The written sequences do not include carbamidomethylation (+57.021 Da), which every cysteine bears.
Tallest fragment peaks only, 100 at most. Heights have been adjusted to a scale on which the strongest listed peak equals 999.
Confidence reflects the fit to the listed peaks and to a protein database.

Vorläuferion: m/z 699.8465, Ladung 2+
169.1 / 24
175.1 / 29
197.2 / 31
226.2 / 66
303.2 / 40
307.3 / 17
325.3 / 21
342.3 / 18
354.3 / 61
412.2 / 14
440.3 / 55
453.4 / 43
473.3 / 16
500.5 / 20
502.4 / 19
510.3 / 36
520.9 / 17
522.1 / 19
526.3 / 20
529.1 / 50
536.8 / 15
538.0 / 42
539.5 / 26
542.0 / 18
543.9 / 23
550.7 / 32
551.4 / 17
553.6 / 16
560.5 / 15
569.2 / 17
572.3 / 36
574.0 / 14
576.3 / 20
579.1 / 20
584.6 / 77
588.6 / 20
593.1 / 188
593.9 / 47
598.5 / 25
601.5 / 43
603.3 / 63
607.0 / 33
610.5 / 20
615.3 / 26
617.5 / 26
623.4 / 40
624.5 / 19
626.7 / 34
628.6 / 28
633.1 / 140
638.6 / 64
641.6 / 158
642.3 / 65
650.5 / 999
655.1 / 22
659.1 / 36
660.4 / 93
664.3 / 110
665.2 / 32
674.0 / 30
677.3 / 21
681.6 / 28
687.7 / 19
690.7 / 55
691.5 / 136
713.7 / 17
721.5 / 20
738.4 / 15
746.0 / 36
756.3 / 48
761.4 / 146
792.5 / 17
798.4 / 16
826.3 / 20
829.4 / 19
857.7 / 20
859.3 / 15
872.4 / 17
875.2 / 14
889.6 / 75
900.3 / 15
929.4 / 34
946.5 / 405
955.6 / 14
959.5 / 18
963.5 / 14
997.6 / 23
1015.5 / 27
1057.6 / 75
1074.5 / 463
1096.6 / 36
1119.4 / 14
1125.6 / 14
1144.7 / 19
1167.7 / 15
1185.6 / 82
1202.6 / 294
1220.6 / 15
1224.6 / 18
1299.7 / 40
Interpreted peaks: 175.1 is y1+ +R, 303.2 is y2+ +Q, 440.3 is y3+ +H, 603.3 is y4+ +Y, 660.4 is y5+ +G, 761.4 is y6+ +T, 889.6 is y7+ +Q, 946.5 is y8+ +G, 1074.5 is y9+ +Q, 538.0 is y9++, 1202.6 is y10+ +Q, 1299.7 is y11+ +P, 650.5 is y11++, 197.2 is b2+ +VP, 325.3 is b3+ +Q, 453.4 is b4+ +Q, 510.3 is b5+ +G, 1096.6 is b10+, 642.3 is y5-H2O+, 929.4 is y8-NH3+, 1057.6 is y9-NH3+, 1185.6 is y10-NH3+, 593.1 is y10-H2O++, 641.6 is y11-H2O++, 169.1 is a2+
Likeliest peptide: VPQQGQTGYHQR (near certain, 99%)
Chemical formula: C59H91N21O19
Error: -1.1 ppm
Matched intensity: 61%
Bond coverage: 11 of 11
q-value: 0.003
Order not fixed by the main ion series: none

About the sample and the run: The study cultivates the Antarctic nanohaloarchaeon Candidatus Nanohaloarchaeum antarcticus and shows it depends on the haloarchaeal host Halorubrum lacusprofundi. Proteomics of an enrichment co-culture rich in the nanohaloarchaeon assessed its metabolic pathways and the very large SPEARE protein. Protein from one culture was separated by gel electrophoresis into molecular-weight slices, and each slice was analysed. Recorded for this sample: run type: fraction series; organism: Candidatus Nanohaloarchaeum antarcticus with Halorubrum lacusprofundi (enrichment co-culture); material: cells (whole cell protein extract); extract: SDS-PAGE gel slice, in-gel trypsin digest; fraction: gel slice below 52 kDa. The proteins underwent trypsin digestion. The instrument in this experiment was Orbitrap Fusion Lumos. Fragments were measured at unit resolution, so match them within 0.5 m/z.